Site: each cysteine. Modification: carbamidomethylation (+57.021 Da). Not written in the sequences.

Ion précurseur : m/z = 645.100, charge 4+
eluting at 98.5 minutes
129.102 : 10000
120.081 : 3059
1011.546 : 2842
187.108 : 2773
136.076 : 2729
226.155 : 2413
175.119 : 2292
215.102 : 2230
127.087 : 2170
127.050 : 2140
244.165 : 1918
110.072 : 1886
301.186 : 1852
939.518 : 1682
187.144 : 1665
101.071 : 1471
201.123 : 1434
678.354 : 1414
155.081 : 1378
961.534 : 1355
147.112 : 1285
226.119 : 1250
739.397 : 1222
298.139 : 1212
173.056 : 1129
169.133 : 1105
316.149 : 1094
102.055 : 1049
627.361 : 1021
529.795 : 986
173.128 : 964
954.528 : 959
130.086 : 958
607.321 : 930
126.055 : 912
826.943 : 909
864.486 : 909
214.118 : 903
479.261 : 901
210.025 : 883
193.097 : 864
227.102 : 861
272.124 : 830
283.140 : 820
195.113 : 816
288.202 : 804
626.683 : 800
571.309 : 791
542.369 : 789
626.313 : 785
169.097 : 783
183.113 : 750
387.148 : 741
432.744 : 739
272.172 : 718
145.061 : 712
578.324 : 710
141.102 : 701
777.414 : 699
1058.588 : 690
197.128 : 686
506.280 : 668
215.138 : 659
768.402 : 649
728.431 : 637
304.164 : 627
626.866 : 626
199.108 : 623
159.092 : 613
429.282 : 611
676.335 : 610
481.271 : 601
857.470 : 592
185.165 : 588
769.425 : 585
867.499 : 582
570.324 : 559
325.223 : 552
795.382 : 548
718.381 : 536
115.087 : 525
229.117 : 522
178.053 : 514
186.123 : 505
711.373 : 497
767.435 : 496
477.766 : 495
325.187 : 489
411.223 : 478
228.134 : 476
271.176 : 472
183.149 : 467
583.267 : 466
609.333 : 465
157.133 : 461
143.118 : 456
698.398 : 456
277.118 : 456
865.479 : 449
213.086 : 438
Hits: {"GDVDVTLPKVEGDLKGPEADIKGPK": 0.99}
Modifications: none
Monoisotopic mass: 2576.3697 Da
Protein's organism: Homo sapiens
Measured neutral mass: 2576.371 Da
Identified fragments: 102.06: Imm-E; 129.10: y_1-H2O; 130.09: y_1-NH3; 145.06: a_2; 147.11: y_1; 173.06: b_2; 226.16: y_2-H2O; 244.17: y_2; 272.12: b_3; 298.14: int. PEA; 301.19: y_3; 316.15: int. DVT; 325.22: int. PKV; 387.15: b_4; 429.28: y_4; 477.77: y_9^2; 506.28: y_10^2; 542.37: y_5; 570.32: y_11^2; 626.31: int. PKVEGD; 626.68: y_18^3; 626.87: y_12^2; 728.43: y_7; 768.40: y_15-H2O^2; 769.43: y_22^3; 777.41: y_15^2; 826.94: y_16^2; 857.47: y_8; 939.52: y_18^2; 954.53: y_9; 1011.55: y_10

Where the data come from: The sample derives from Homo sapiens. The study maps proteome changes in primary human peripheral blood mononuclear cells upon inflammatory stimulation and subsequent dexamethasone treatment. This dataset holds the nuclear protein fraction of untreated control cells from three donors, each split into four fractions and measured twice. The proteins were cleaved with trypsin. Fragmentation type: HCD.